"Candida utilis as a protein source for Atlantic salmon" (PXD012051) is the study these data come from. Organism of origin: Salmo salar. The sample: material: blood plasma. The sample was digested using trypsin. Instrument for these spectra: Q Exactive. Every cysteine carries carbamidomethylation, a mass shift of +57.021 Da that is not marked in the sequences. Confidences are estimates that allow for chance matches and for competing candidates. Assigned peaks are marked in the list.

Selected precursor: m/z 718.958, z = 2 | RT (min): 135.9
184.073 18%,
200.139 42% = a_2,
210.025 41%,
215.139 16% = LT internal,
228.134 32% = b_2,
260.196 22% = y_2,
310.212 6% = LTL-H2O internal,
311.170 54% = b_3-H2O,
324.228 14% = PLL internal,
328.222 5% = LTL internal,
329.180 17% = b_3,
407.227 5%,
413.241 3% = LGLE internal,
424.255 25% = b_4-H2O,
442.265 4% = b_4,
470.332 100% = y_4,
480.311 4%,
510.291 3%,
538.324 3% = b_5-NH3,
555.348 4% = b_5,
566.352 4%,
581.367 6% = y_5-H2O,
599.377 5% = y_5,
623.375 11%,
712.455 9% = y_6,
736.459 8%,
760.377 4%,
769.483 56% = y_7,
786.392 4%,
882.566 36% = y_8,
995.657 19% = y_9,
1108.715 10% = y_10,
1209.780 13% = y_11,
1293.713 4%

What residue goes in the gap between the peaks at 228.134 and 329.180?
The residue mass of threonine (T) is 101.048, which matches the gap of 101.046.

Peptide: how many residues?
The peptide is 13 residues long.

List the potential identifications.
NLTLLLGLEPLLK
Chance of being right: 99%